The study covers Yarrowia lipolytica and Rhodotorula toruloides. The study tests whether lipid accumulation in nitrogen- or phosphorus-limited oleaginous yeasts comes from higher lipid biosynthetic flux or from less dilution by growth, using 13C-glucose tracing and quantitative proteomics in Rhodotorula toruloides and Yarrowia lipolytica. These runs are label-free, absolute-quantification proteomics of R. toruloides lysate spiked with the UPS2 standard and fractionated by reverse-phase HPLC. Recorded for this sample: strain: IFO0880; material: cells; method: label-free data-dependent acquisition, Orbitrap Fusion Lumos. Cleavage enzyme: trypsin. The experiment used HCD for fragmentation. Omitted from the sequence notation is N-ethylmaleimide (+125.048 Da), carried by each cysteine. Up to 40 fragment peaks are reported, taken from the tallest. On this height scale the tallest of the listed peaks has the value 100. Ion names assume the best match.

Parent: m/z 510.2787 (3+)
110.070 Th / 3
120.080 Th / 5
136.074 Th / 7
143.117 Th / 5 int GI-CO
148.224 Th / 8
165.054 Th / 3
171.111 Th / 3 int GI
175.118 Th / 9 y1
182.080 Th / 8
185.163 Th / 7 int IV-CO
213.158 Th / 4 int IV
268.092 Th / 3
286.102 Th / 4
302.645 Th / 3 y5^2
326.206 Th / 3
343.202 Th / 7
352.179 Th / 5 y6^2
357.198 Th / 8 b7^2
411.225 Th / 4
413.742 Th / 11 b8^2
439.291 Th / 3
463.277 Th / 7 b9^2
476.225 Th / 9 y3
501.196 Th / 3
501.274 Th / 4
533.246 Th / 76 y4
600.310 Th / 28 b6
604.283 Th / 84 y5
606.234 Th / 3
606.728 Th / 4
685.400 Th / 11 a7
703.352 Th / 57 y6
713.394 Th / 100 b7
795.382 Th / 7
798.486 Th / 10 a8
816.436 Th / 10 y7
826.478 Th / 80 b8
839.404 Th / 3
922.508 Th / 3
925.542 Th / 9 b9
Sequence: DRLSAGIIVAGWDR (0.99)
Molecular formula: C67H109N21O20
Calculated monoisotopic mass: 1527.8158 Da
Error: -1.0 ppm
Backbone bonds with an ion: 7 of 13
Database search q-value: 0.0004
Observed mass: 1527.814 Da
Order not fixed by the main ion series: D1-G6, W12-D13